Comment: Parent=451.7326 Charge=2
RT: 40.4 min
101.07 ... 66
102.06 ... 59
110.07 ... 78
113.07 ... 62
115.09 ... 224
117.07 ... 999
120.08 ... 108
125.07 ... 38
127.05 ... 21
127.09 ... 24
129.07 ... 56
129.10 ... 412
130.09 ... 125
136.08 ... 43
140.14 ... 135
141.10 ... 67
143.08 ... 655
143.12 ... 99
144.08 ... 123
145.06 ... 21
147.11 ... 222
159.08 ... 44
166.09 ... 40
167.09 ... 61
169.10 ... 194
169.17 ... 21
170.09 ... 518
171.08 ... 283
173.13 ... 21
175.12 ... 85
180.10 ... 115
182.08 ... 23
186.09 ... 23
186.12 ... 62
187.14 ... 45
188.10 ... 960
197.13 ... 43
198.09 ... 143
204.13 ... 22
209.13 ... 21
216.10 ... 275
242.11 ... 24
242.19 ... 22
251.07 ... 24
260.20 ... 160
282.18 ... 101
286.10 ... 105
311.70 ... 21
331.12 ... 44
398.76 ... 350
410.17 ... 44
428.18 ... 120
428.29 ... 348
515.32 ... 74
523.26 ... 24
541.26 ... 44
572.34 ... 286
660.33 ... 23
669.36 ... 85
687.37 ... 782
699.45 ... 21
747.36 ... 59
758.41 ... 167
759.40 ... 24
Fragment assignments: [(147.11, "y1"), (260.20, "y2"), (428.29, "y4"), (515.32, "y5"), (572.34, "y6"), (687.37, "y7"), (758.41, "y8"), (145.06, "b1"), (216.10, "b2"), (331.12, "b3"), (129.10, "y1-H2O"), (130.09, "y1-NH3"), (242.19, "y2-H2O"), (669.36, "y7-H2O"), (198.09, "b2-H2O"), (117.07, "a1"), (188.10, "a2"), (141.10, "int. PA-CO"), (169.10, "int. PA"), (242.11, "int. GSP"), (282.18, "int. PAL")]
Assignment: [Carbamidomethyl]-SADGSPALK (85%) / other (15%)
Elemental formula: C37H63N11O15
Matched intensity: 57%
Backbone bonds with an ion: 7 of 8
Protein: Glutathione synthetase (GSS, P48637)
Protein positions: 133-141
Neutral mass: 901.451 Da
Stretches of unproven order: P6-A7

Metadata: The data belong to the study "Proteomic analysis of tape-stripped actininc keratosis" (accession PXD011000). Sampled organism(s): Homo sapiens. Recorded for this sample: material: skin stratum corneum (tape strip); clinical group: actinic keratosis lesion. Protease for the digest: trypsin. Measured on Q Exactive (HCD).